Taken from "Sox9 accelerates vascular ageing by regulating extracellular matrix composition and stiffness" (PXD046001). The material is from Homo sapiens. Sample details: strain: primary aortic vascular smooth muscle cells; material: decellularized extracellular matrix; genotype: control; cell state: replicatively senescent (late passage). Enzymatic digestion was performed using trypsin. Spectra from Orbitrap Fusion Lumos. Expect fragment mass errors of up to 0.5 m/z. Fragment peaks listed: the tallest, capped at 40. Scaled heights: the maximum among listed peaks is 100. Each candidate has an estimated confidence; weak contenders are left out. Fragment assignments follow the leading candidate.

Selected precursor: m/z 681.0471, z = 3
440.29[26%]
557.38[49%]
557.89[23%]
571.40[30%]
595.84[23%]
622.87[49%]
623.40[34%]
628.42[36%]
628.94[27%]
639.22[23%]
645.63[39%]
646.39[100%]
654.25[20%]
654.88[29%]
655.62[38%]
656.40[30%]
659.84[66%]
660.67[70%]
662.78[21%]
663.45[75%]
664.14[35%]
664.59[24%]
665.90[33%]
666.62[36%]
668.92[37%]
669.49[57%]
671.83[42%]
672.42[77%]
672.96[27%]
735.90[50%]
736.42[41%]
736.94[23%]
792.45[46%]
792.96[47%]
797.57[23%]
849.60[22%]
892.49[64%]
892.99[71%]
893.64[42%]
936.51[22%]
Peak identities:
y9++ 557.38
y10++ +M 622.87
y12++ +IL 735.90
y13++ +I 792.45
y15++ +SL 892.99
b5 571.40
b7 +IL 797.57
b4-H2O or y7++ 440.29
Best hit: [Carbamidomethyl]-LSSLIILMPHHVEPLER (35%)